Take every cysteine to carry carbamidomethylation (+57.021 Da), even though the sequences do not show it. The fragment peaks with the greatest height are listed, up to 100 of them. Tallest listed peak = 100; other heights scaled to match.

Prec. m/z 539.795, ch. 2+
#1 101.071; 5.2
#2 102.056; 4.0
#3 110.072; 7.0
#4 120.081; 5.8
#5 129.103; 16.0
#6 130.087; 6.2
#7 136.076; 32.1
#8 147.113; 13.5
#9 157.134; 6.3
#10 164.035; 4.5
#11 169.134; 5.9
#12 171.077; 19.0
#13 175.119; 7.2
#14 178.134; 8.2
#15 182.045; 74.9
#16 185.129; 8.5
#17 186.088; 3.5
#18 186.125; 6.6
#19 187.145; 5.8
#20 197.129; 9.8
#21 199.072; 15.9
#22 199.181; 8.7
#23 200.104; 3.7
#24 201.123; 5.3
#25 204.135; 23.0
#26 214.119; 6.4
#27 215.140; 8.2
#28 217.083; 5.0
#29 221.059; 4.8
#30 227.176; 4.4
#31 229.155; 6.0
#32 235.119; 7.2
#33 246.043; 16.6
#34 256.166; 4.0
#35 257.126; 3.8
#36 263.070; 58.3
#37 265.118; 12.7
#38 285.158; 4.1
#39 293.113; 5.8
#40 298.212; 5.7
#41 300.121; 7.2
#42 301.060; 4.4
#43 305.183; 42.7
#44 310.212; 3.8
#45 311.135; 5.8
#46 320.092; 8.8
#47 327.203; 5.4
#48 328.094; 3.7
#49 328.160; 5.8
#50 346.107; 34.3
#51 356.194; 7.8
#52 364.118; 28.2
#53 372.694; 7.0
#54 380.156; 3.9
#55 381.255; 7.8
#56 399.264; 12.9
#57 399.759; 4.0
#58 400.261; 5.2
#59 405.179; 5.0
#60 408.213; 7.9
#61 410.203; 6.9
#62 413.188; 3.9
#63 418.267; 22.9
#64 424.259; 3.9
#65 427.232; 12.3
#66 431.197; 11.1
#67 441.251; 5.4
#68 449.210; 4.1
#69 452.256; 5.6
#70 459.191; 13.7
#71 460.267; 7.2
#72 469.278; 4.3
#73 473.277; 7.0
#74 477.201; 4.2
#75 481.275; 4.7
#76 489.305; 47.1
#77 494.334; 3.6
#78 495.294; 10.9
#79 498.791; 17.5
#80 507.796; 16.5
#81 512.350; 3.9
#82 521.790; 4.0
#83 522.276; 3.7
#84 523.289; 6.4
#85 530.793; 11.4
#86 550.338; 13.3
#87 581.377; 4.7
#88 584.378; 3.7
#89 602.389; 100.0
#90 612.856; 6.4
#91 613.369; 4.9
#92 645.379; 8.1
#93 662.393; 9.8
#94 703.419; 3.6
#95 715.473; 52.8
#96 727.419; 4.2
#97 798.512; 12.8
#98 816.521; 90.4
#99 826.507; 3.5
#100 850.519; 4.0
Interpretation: DM(ox)TIIALTGK, 99%
PTMs: oxidation on M2
Chemical formula: C46H83N11O16S
Calculated mass: 1077.5740 Da
Backbone bonds with an ion: 8 of 9
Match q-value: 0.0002
From protein: Phosphoheptose isomerase (diaA, A0A085Q5A7)
Residues: 136-145
Neutral mass: 1077.575 Da
Stretches of unproven order: D1-M2
Matched peaks: 129.103 y1-H2O, 130.087 y1-NH3, 147.113 y1, 157.134 int IA-CO, 185.129 int IA, 186.125 y2-H2O, 187.145 int TI-CO, 197.129 int TI-H2O, 199.072 b2-CH4SO, 199.181 int II-CO, 204.135 y2, 215.140 int TI, 227.176 int II, 263.070 b2, 298.212 int IIA, 300.121 b3-CH4SO, 305.183 y3, 346.107 b3-H2O, 364.118 b3, 399.264 int TIIA, 399.759 y8-H2O++, 400.261 y4-H2O, 418.267 y4, 449.210 a4, 459.191 b4-H2O, 473.277 y9-H2O++, 477.201 b4, 489.305 y5, 507.796 precursor-CH4SO++, 530.793 precursor-H2O++, 584.378 y6-H2O, 602.389 y6, 715.473 y7, 798.512 y8-H2O, 816.521 y8

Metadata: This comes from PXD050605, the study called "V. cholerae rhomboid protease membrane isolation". The analysed material came from Vibrio cholerae O1 biovar El Tor str. N16961. Experimental condition: strain: N16961; material: membrane fraction; fraction: gel band 10. The digestion used trypsin. The instrument used was Orbitrap Fusion Lumos.